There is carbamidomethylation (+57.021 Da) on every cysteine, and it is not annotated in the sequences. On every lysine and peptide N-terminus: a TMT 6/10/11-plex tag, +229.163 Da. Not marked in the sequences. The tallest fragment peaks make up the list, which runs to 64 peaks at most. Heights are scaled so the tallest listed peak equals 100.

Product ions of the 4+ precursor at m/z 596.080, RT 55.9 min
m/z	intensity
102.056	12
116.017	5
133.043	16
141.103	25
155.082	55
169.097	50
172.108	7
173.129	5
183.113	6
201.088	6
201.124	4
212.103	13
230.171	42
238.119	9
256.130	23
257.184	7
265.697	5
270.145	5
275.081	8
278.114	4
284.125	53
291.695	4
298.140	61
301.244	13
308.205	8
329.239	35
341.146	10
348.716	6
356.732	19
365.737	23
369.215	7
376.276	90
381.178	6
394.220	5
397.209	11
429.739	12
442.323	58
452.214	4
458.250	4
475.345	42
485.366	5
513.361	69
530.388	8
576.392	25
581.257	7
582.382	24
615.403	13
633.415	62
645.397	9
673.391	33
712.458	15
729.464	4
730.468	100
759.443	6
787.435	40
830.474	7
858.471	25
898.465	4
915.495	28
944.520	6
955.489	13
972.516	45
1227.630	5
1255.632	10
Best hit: VLACNAGGPGEPAEVPGTVK - 99%
Mods: only the fixed ones; Theoretical neutral mass: 2380.2826 Da; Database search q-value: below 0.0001; Protein match: Titin (Ttn, A2ASS6); Measured neutral mass: 2380.291 Da
Fragment annotation:
| m/z | ion |
|---|---|
| 102.056 | imm E |
| 133.043 | imm C(cam) |
| 141.103 | int. PA-CO |
| 155.082 | int. GP |
| 169.097 | int. PA |
| 173.129 | int. TV-CO |
| 183.113 | int. TV-H2O |
| 201.088 | int. AE |
| 201.124 | int. TV |
| 212.103 | int. GGP |
| 230.171 | tag ion |
| 238.119 | int. PGT-H2O |
| 256.130 | int. PGT |
| 275.081 | int. CN |
| 284.125 | int. PGE |
| 298.140 | int. EPA |
| 301.244 | a1 |
| 308.205 | y4-H2O^2 |
| 329.239 | b1 |
| 341.146 | int. GPGE |
| 356.732 | y5-H2O^2 |
| 365.737 | y5^2 |
| 376.276 | y1 |
| 381.178 | int. PGEP |
| 397.209 | int. PAEV |
| 442.323 | b2 |
| 452.214 | int. PGEPA |
| 475.345 | y2 |
| 485.366 | a3 |
| 513.361 | b3 |
| 576.392 | y3 |
| 581.257 | int. PGEPAE |
| 615.403 | y4-H2O |
| 633.415 | y4 |
| 645.397 | a4 |
| 673.391 | b4 |
| 712.458 | y5-H2O |
| 730.468 | y5 |
| 759.443 | a5 |
| 787.435 | b5 |
| 830.474 | a6 |
| 858.471 | b6 |
| 898.465 | b7-NH3 |
| 915.495 | b7 |
| 944.520 | a8 |
| 955.489 | b8-NH3 |
| 972.516 | b8 |
| 1227.630 | a11 |
| 1255.632 | b11 |

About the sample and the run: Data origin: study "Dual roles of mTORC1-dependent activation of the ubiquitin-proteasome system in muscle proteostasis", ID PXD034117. Taxonomy: Mus musculus. Sample conditions: material: skeletal muscle. The digest was prepared with trypsin. Mass spectrometer used: Q Exactive HF.